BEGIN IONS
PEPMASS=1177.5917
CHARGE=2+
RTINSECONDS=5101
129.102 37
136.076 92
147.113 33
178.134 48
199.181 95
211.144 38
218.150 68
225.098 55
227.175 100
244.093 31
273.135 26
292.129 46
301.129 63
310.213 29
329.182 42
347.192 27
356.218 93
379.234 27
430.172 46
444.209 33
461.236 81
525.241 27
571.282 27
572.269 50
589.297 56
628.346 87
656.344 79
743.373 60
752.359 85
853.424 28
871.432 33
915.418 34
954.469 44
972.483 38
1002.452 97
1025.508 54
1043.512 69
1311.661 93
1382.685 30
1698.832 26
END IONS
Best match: LIEYHSQTAPLVSYYQNEAK (99%)
Calculated monoisotopic mass: 2353.1590 Da; Precursor error: +4.2 ppm; Matched intensity: 95%; Backbone bonds with an ion: 15 of 19; Source protein: Adenylate kinase (adk, B4F1Q2); Residues: 168-187; Taxon: Proteus mirabilis; Measured neutral mass: 2353.169 Da; Stretches of unproven order: Y4-H5, P10-V12
Interpreted peaks: 147.11 (y_1 +K), 218.15 (y_2 +A), 347.19 (y_3 +E), 461.24 (y_4 +N), 589.30 (y_5 +Q), 752.36 (y_6 +Y), 915.42 (y_7 +Y), 1002.45 (y_8 +S), 1311.66 (y_11 +PLV), 1382.69 (y_12 +A), 1698.83 (y_15 +SQT), 227.18 (b_2 +LI), 356.22 (b_3 +E), 656.34 (b_5 +YH), 743.37 (b_6 +S), 871.43 (b_7 +Q), 972.48 (b_8 +T), 1043.51 (b_9 +A), 129.10 (y_1-H2O), 329.18 (y_3-H2O), 444.21 (y_4-NH3), 571.28 (y_5-H2O), 572.27 (y_5-NH3), 853.42 (b_7-H2O), 954.47 (b_8-H2O), 1025.51 (b_9-H2O), 199.18 (a_2), 628.35 (a_5), 211.14 (int. PL), 225.10 (int. HS), 244.09 (int. NE), 273.14 (int. YH-CO), 292.13 (int. YQ), 301.13 (int. YH), 310.21 (int. PLV), 430.17 (int. EYH), 136.08 (imm. Y)

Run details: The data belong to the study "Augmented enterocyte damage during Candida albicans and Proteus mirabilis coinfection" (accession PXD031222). The study's record names Candida albicans and Proteus mirabilis HI4320. Sample details: strain: HI4320; medium: KBM cell culture medium; treatment: none (unconditioned medium); time: 5 h. Proteins were proteolysed with trypsin. Run on Q Exactive HF.